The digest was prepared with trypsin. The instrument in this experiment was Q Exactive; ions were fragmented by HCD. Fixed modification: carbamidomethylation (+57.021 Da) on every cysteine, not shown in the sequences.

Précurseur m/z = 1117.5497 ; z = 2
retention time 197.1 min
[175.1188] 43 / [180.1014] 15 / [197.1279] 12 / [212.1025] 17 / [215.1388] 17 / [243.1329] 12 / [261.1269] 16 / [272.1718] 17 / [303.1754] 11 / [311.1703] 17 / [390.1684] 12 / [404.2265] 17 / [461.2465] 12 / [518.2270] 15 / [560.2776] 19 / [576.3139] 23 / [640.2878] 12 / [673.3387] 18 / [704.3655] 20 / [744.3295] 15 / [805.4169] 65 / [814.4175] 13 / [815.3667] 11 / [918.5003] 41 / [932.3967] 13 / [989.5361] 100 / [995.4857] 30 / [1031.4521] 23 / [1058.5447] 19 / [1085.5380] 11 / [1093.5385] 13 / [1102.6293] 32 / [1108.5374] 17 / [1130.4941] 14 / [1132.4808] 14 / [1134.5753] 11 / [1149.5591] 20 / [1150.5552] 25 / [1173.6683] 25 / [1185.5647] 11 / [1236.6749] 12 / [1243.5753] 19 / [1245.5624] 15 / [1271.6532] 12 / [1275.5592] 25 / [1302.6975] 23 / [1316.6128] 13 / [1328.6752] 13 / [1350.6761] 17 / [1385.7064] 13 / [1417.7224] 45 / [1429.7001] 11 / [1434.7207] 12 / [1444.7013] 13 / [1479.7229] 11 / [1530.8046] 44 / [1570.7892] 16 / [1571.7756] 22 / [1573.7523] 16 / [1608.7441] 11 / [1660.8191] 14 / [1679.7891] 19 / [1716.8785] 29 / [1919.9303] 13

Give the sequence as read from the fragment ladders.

The 2+ precursor ion, m/z 1117.5497, has neutral mass 2233.085 Da.

y series, read from the C-terminus, beginning at water plus a proton (19.018):
y1 175.1188: +156.1010 = R
y2 303.1754: +128.0566 = Q
y3 404.2265: +101.0511 = T
y5 576.3139: +172.0874 = a gap that may be A + T (this step gives no order)
y6 704.3655: +128.0516 = Q
y7 805.4169: +101.0514 = T
y8 918.5003: +113.0834 = L/I
y9 989.5361: +71.0358 = A
y10 1102.6293: +113.0932 = L/I
y11 1173.6683: +71.0390 = A
y12 1302.6975: +129.0292 = E
y13 1417.7224: +115.0249 = D
y14 1530.8046: +113.0822 = L/I
y? 1716.8785: +186.0739 = a gap that may be W, or A + D, or E + G (this step gives no order)
Going from the last y ion to the whole peptide (MH+): 517.21 = a stretch that the mass alone does not identify

b ions read from the N-terminal end; the starting point is a proton (1.007):
b2 261.1269: +260.1196 = a gap that may be L/I + M(+15.99), or P + Y (this step gives no order)
b3 390.1684: +129.0415 = E
b4 518.2270: +128.0586 = Q
b? 932.3967: +414.1697 = a stretch that the mass alone does not identify
b? 1132.4808: +200.0841 = a gap that may be A + E (this step gives no order)
b? 1245.5624: +113.0816 = L/I
b? 1316.6128: +71.0504 = A
b? 1429.7001: +113.0873 = L/I

Together the steps give (260.1196 Da)EQ(186.0739 Da)LDEALALTQ(172.0874 Da)TQR, with each open stretch written as its mass. Mass does not tell L from I, so L stands for either.

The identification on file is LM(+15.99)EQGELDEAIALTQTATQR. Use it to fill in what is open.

260.1196 = LM(+15.99) (calculated 260.119)
186.0739 = GE (calculated 186.064)
172.0874 = TA (calculated 172.085)
The whole peptide comes to 2233.090 Da, against 2233.085 measured.

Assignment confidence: 99%
Fragment annotation:
175.1188 → y1
197.1279 → b2-64
215.1388 → internal-LT
243.1329 → internal-EL
261.1269 → b2
303.1754 → y2
390.1684 → b3
404.2265 → y3
518.2270 → b4
576.3139 → y5
704.3655 → y6
805.4169 → y7
918.5003 → y8
932.3967 → b8
989.5361 → y9
1102.6293 → y10
1108.5374 → prec-18^2
1132.4808 → b10
1173.6683 → y11
1245.5624 → b11
1302.6975 → y12
1316.6128 → b12
1417.7224 → y13
1429.7001 → b13
1530.8046 → y14
1716.8785 → y16